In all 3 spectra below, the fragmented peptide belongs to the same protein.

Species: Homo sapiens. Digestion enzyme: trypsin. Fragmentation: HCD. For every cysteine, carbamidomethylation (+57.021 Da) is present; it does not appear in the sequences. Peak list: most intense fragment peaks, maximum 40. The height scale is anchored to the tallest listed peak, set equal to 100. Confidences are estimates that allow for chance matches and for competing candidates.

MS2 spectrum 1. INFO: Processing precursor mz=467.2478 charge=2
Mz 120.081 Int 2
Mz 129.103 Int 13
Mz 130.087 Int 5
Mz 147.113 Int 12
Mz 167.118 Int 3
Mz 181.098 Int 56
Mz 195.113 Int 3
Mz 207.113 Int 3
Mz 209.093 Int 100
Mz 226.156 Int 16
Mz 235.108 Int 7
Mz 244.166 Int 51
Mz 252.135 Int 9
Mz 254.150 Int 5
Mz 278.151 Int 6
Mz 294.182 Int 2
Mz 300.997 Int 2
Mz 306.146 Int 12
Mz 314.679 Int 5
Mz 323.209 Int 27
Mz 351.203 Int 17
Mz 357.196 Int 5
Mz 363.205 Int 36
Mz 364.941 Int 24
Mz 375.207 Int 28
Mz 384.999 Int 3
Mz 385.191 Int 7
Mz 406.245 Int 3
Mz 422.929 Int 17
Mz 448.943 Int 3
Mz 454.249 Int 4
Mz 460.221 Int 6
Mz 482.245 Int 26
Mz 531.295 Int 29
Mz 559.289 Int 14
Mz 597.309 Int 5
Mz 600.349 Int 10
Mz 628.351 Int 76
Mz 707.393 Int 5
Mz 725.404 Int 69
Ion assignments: y_1 +K (147.113) | y_2 +P (244.166) | y_3 +M (375.207) | y_5 +GV (531.295) | y_6 +P (628.351) | y_6^2 (314.679) | y_7 +P (725.404) | y_7^2 (363.205) | b_2 +(-17.03)-QP (209.093) | b_3 +P (306.146) | b_5 +PG (460.221) | b_6 +V (559.289) | y_1-H2O (129.103) | y_1-NH3 (130.087) | y_2-H2O (226.156) | y_3-H2O (357.196) | b_4-H2O (385.191) | a_2 (181.098) | a_3 (278.151) | internal PP-CO (167.118) | internal PP (195.113) | internal PPG (252.135) | internal PGV (254.150) | internal PPGV (351.203) | internal PPGVM (482.245)
Possible identities:
1. (-17.03)-QPPPGVMPK [very high]

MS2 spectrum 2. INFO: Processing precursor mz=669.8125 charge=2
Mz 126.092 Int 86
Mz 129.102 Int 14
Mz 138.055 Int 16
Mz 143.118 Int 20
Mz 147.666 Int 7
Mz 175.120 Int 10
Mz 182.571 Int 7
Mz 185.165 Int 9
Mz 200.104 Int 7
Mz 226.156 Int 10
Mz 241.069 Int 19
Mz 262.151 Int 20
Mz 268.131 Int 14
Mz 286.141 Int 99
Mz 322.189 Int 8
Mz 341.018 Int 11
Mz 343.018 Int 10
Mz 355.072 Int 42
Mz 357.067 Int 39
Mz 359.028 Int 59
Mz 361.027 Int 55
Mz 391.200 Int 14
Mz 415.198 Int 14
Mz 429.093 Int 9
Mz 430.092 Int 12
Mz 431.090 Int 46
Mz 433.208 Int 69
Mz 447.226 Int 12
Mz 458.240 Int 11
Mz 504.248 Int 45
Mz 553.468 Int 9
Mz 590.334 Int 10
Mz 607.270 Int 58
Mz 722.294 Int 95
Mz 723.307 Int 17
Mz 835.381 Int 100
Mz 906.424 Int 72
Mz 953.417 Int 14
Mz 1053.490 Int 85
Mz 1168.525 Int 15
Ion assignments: y_1 +R (175.120) | y_2 +S (262.151) | y_3 +E (391.200) | y_5 +SE (607.270) | y_6 +D (722.294) | y_7 +L (835.381) | y_8 +A (906.424) | y_9 +F (1053.490) | y_10 +D (1168.525) | b_2 +(+42.01)-KD (286.141) | b_3 +F (433.208) | b_4 +A (504.248) | b_2-H2O (268.131) | b_3-H2O (415.198) | a_1 (143.118) | internal DFAL (447.226)
Possible identities:
1. (+42.01)-KDFALDSEESR [very high]

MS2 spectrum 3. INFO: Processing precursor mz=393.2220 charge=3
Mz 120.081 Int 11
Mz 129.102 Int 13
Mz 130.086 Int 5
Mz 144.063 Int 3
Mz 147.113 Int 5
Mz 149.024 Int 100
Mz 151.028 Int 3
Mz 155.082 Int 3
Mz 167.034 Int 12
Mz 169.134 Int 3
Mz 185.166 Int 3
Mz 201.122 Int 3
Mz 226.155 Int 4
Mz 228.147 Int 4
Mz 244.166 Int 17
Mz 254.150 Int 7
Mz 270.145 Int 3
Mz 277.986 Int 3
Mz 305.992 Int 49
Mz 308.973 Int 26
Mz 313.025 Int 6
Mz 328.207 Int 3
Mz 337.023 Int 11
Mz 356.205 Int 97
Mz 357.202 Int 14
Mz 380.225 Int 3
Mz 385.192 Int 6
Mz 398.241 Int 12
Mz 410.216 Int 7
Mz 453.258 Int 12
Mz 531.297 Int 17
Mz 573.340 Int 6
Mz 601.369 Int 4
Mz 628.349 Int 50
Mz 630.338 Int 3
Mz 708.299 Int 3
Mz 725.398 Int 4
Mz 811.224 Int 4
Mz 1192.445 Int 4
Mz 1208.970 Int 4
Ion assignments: y_1 +K (147.113) | y_2 +P (244.166) | y_5 +GVM (531.297) | y_6 +P (628.349) | y_7 +P (725.398) | b_2 +AR (228.147) | b_3 +Q (356.205) | b_4 +P (453.258) | y_1-H2O (129.102) | y_1-NH3 (130.086) | y_2-H2O (226.155) | b_6-NH3 (630.338) | a_3 (328.207) | internal PGV (254.150) | internal PGVM (385.192)
Possible identities:
1. ARQPPPGVMPK [very high]

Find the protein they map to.
CCR4-NOT transcription complex subunit 1 (CNOT1, A5YKK6).